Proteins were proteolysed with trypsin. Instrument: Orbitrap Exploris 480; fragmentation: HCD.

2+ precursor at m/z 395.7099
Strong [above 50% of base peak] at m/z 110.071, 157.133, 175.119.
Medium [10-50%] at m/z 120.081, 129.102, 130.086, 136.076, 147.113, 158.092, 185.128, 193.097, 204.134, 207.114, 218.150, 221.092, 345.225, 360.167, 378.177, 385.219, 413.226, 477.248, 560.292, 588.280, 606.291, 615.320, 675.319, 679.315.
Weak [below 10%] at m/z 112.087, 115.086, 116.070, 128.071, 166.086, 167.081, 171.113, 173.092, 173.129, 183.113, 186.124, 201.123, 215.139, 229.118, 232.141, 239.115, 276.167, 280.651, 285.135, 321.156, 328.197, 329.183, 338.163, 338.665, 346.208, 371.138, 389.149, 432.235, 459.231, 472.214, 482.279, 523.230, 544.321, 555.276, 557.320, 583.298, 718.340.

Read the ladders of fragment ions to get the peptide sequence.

The precursor at m/z 395.7099, charge 2+, has a neutral mass of 789.405 Da.

Reading from the C-terminal end, the y series starts at water plus a proton (19.018):
y1 147.113: +128.095 = K
y2 218.150: +71.037 = A
y3 346.208: +128.058 = Q
y4 477.248: +131.040 = M
y5 606.291: +129.043 = E
Remaining mass between the last y ion and MH+: 184.12 = a gap (could be A + L/I, in either order)

So far the sequence reads <gap 184.12>EMQAK, with masses in place of the unread parts.

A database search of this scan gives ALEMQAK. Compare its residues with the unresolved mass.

The gap of 184.12 is AL, calculated 184.121.
Total: 789.405 Da calculated, 789.405 Da from the precursor.

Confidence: firm
Peak identities:
ion	m/z
a2	157.133
y5	606.291
y1-H2O	129.102
y1	147.113
y1-NH3	130.086
y4	477.248
b2	185.128
y5-H2O	588.280
y2	218.150
int. EMQ-H2O	371.138
int. EMQ	389.149
y3-NH3	329.183
y3	346.208
y3-H2O	328.197
y2-NH3	201.123